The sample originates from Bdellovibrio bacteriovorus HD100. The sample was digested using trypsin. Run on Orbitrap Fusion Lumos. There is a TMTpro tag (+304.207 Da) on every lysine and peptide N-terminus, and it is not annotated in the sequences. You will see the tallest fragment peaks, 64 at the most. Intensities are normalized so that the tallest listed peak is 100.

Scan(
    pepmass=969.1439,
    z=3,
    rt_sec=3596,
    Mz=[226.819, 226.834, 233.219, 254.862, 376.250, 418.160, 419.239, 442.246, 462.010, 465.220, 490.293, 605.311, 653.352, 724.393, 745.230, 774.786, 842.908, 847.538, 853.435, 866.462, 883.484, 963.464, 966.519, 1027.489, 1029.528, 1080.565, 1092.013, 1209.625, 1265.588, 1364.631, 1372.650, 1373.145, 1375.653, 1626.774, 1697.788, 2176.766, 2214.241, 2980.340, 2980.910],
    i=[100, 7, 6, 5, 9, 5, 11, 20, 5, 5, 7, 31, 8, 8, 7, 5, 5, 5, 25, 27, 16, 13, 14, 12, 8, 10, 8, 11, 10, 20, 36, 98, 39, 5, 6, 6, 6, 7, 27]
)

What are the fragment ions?
419.24	y3 +PFR
883.48	y7
442.25	y7++
1209.63	y9 +YY
605.31	y9++
1626.77	y13
1697.79	y14 +A
1265.59	y21++
376.25	b1 +A
490.29	b2 +N
653.35	b3 +Y
724.39	b4 +A
853.44	b5 +E
966.52	b6 +L
1080.57	b7 +N
866.46	y7-NH3
1029.53	y8-NH3
963.46	prec-NH3+++

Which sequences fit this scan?
ANYAELNQASQSDYYPPNRPFR
Confidence: 99%